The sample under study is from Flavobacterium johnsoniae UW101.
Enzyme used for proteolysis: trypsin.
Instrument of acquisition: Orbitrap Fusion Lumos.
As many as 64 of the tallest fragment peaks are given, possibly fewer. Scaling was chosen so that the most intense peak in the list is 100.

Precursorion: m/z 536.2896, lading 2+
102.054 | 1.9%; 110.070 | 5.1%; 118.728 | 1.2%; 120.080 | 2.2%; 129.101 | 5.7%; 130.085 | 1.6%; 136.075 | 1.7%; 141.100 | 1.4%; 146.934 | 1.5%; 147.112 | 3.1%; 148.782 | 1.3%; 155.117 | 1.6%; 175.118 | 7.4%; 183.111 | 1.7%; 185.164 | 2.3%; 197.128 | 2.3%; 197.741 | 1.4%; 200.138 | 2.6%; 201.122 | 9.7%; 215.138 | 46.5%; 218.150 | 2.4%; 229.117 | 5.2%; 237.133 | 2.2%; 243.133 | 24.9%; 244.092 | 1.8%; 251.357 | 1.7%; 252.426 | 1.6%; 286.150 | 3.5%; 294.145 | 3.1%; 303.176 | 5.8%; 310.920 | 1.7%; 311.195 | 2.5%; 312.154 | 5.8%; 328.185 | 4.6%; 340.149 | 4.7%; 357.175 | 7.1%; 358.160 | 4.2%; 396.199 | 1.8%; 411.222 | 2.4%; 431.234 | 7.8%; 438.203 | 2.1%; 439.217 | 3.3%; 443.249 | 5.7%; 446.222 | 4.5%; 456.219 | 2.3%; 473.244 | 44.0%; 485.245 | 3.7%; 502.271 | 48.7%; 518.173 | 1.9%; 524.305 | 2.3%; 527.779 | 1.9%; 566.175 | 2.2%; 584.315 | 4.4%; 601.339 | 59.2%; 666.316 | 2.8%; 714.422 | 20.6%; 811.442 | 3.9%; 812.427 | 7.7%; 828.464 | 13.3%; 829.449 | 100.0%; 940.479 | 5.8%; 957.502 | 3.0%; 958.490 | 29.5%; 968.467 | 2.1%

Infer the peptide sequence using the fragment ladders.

The 2+ precursor ion, m/z 536.2896, has neutral mass 1070.565 Da.

Take water plus a proton (19.018) as the start and read the y series from the C-terminus:
y1 175.118: +156.100 = R
y2 303.176: +128.058 = Q
y3 431.234: +128.058 = Q
y4 502.271: +71.037 = A
y5 601.339: +99.068 = V
y6 714.422: +113.083 = L/I
y7 829.449: +115.027 = a gap consistent with D
y8 958.490: +129.041 = E
Delta mass, final y ion to intact peptide (MH+): 113.08 = L/I

b fragments, read from the N-terminus, starting with one proton (1.007):
b2 243.133: +242.126 = a gap, perhaps E + L/I, or K + N
b3 358.160: +115.027 = a gap consistent with D

So far the sequence reads LE(115.027 Da)LVAQQR, with masses in place of the unread parts. Any L could be I.

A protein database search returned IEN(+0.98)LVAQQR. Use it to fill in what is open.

- N(+0.98): calculated 115.027, observed 115.027
Peptide mass: 1070.572 Da (calculated).

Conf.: confident
Peak identities:
ion	m/z
E immonium	102.05
y(1)	175.12
internal N(+0.98)L-CO	201.12
a(2)	215.14
internal N(+0.98)L	229.12
b(2)	243.13
y(2)-NH3	286.15
y(2)	303.18
internal N(+0.98)LV	328.19
b(3)-H2O	340.15
b(3)	358.16
y(3)	431.23
y(4)-NH3	485.25
y(4)	502.27
precursor-NH3++	527.78
y(5)-NH3	584.32
y(5)	601.34
y(6)	714.42
y(7)-NH3	812.43
y(7)	829.45
y(8)-H2O	940.48
y(8)	958.49